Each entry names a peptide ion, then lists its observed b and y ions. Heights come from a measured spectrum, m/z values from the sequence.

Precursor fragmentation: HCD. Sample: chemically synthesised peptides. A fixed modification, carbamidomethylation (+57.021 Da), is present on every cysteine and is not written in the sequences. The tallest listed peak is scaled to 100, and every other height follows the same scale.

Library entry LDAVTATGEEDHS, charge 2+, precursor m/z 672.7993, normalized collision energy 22
229.118	27	b2
243.109	3	y2
300.155	72	b3
358.136	3	y3
399.224	42	b4
473.691	4	y9(2+)
487.178	5	y4
500.271	13	b5
523.225	4	y10(2+)
558.744	8	y11(2+)
571.309	13	b6
616.221	5	y5
620.278	2	b12(2+)
672.356	37	b7
774.290	41	y7
845.327	38	y8
858.420	1	b9
946.375	100	y9
1045.443	13	y10
1116.480	12	y11
1231.507	3	y12

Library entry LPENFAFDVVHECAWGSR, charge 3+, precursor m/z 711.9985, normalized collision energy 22
211.144	24	b2
340.187	14	b3
454.230	5	b4
501.714	43	y8(2+)
551.248	14	y9(2+)
600.783	38	y10(2+)
601.298	29	b5
635.317	19	b11(2+)
658.296	19	y11(2+)
699.838	19	b12(2+)
731.830	52	y12(2+)
736.320	14	y6
767.349	86	y13(2+)
840.883	48	y14(2+)
865.362	19	y7
897.904	71	y15(2+)
934.430	24	b8
962.426	100	y16(2+)
1002.421	24	y8
1010.952	43	y17(2+)
1101.489	5	y9
1132.567	10	b10

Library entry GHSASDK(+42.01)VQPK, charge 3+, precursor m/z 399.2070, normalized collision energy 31
147.113	17	y1
195.088	46	b2
236.150	1	y4(2+)
244.166	100	y2
282.120	19	b3
321.203	3	y5(2+)
353.157	9	b4
363.164	5	b7(2+)
372.224	9	y3
440.189	9	b5
471.293	29	y4
555.216	16	b6
641.398	6	y5
725.321	15	b7

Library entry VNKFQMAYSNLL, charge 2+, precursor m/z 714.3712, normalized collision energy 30
132.102	19	y1
214.119	40	b2
245.186	97	y2
342.214	44	b3
410.213	9	b7(2+)
446.261	15	y4
489.282	41	b4
491.744	12	b8(2+)
535.260	17	b9(2+)
609.324	12	y5
617.341	49	b5
648.824	69	b11(2+)
748.381	62	b6
819.418	90	b7
982.482	78	b8
1069.514	40	b9
1183.556	100	b10
1214.624	16	y10

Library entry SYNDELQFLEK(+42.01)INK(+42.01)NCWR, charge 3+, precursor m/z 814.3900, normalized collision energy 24
175.119	16	y1
251.103	16	b2
460.214	6	y6(2+)
516.756	10	y7(2+)
521.229	18	y3
601.809	10	y8(2+)
609.215	5	b5
635.272	43	y4
666.330	9	y9(2+)
796.406	22	y11(2+)
805.377	35	y5
850.358	10	b7
860.435	9	y12(2+)
919.420	100	y6
997.426	10	b8
1032.504	43	y7
1202.610	17	y8
1239.553	10	b10
1331.652	16	y9
1409.658	8	b11

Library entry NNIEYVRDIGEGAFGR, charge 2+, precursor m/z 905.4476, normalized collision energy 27
175.119	19	y1
229.093	31	b2
232.140	4	y2
342.177	18	b3
379.209	6	y3
471.220	7	b4
507.267	59	y5
539.275	3	y10(2+)
634.283	5	b5
636.310	4	y6
670.341	60	y12(2+)
680.828	4	b12(2+)
693.331	18	y7
716.347	6	b13(2+)
733.352	6	b6
734.863	8	y13(2+)
791.405	5	y14(2+)
806.416	100	y8
848.426	8	y15(2+)
889.453	15	b7
921.442	21	y9
1004.480	87	b8
1117.564	10	b9
1174.585	4	b10
1303.628	39	b11
1339.675	4	y12
1360.649	4	b12
1431.686	10	b13
1578.755	4	b14
1635.776	14	b15

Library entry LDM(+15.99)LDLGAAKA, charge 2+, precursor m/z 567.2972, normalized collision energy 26
218.150	44	y2
229.118	47	b2
289.187	16	y3
376.154	75	b3
417.246	44	y5
453.242	59	y9(2+)
489.238	16	b4
510.755	41	y10(2+)
530.330	41	y6
604.265	12	b5
645.357	91	y7
758.441	100	y8
845.407	16	b8
905.476	75	y9
916.444	31	b9
1020.503	81	y10

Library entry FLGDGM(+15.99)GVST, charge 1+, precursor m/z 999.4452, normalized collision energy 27
207.098	3	y2
261.160	5	b2
318.181	2	b3
363.187	3	y4
433.208	13	b4
510.223	10	y5
567.244	19	y6
637.265	33	b6
682.271	4	y7
694.286	29	b7
739.293	40	y8
793.355	100	b8
852.377	15	y9
880.387	29	b9

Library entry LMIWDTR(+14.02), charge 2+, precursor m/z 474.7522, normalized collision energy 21
245.132	69	b2
290.182	16	y2
352.690	38	y5(2+)
358.216	12	b3
405.209	14	y3
418.210	4	y6(2+)
591.289	60	y4
659.322	2	b5
704.373	100	y5
835.413	14	y6

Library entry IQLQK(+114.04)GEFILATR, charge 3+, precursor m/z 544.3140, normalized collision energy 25
175.119	5	y1
230.648	5	y4(2+)
242.150	58	b2
276.167	8	y2
287.190	6	y5(2+)
347.204	52	y3
355.234	13	b3
360.724	6	y6(2+)
456.251	9	b7(2+)
460.288	100	y4
483.293	14	b4
529.785	17	b8(2+)
573.372	41	y5
574.825	18	y9(2+)
586.327	13	b9(2+)
638.854	14	y10(2+)
678.388	3	b11(2+)
695.396	78	y11(2+)
720.440	38	y6
725.430	6	b5
759.425	27	y12(2+)
849.483	5	y7
906.504	19	y8
911.495	11	b7
1058.563	15	b8
1148.642	4	y9
1171.647	4	b9

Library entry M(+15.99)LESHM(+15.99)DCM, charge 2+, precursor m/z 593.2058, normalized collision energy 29
150.058	40	y1
261.127	52	b2
310.089	37	y2
390.169	35	b3
518.680	25	b8(2+)
709.210	25	y5
796.242	58	y6
876.323	27	b7
925.285	100	y7

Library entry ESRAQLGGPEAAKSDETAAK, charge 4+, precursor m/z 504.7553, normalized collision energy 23
147.113	1	y1
286.643	4	b5(2+)
343.185	3	b6(2+)
371.696	1	b7(2+)
390.235	1	y4
400.206	1	b8(2+)
406.538	49	y12(3+)
425.546	20	y13(3+)
444.553	9	y14(3+)
460.738	3	y9(2+)
482.247	7	y15(3+)
496.256	15	y10(2+)
519.277	2	y5
560.778	9	y11(2+)
572.279	9	b5
600.646	2	y18(3+)
609.304	34	y12(2+)
629.657	5	y19(3+)
637.815	35	y13(2+)
666.326	100	y14(2+)
685.363	2	b6
721.336	2	y7
722.868	19	y15(2+)
742.384	2	b7
799.406	2	b8

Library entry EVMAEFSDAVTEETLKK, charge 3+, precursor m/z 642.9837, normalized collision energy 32
147.113	30	y1
229.118	47	b2
275.208	18	y2
388.292	5	y3
424.740	4	y7(2+)
489.340	13	y4
509.793	8	y9(2+)
567.306	7	y10(2+)
610.822	25	y11(2+)
618.382	15	y5
684.356	64	y12(2+)
747.425	22	y6
748.878	32	y13(2+)
784.396	63	y14(2+)
848.472	100	y7
849.916	34	y15(2+)
947.541	45	y8
1018.578	28	y9
1079.471	18	b10
1133.605	27	y10
1220.637	33	y11
1367.705	19	y12